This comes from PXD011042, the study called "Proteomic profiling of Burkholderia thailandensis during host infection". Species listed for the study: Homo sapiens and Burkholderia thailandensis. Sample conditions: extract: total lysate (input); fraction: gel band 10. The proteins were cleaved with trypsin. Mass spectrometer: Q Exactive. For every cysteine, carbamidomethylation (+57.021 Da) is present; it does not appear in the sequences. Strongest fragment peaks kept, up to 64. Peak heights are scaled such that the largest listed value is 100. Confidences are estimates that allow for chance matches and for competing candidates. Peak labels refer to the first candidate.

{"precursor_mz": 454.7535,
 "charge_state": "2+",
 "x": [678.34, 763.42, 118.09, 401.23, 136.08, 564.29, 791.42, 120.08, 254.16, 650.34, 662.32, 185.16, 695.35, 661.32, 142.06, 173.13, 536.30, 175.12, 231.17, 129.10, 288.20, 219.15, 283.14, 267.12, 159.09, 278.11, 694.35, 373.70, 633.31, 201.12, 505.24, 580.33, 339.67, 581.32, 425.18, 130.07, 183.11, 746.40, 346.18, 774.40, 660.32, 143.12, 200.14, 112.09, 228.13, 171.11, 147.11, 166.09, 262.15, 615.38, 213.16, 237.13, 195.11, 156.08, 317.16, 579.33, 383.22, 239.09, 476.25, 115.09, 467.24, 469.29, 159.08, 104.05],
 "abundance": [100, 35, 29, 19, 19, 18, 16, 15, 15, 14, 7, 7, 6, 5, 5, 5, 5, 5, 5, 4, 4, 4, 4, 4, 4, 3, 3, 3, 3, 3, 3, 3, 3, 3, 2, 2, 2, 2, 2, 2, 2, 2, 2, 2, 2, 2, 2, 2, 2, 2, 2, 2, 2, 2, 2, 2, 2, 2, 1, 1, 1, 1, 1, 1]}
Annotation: 118.09 y(1) +V, 231.17 y(2) +I, 254.16 b(2) +RP, 401.23 b(3) +F, 564.29 b(4) +Y, 678.34 b(5) +N, 339.67 b(5)++, 791.42 b(6) +I, 213.16 y(2)-H2O, 237.13 b(2)-NH3, 383.22 b(3)-H2O, 660.32 b(5)-H2O, 661.32 b(5)-NH3, 774.40 b(6)-NH3, 536.30 a(4), 650.34 a(5), 763.42 a(6), 200.14 internal NI-CO, 228.13 internal NI, 278.11 internal YN, 425.18 internal FYN, 112.09 immonium R-NH3, 120.08 immonium F, 136.08 immonium Y
Rank 1: RPFYNIV
Assignment confidence: 95%
Runners-up: none found
Modifications: none
Matched intensity: 73%
Cleavages seen: 5 of 6
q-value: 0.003
Protein: Small ribosomal subunit protein bS16 (rpsP, Q2SY01)
Protein's organism: Burkholderia thailandensis
Specificity: one end was not made by the enzyme
Order taken from the database: R1-P2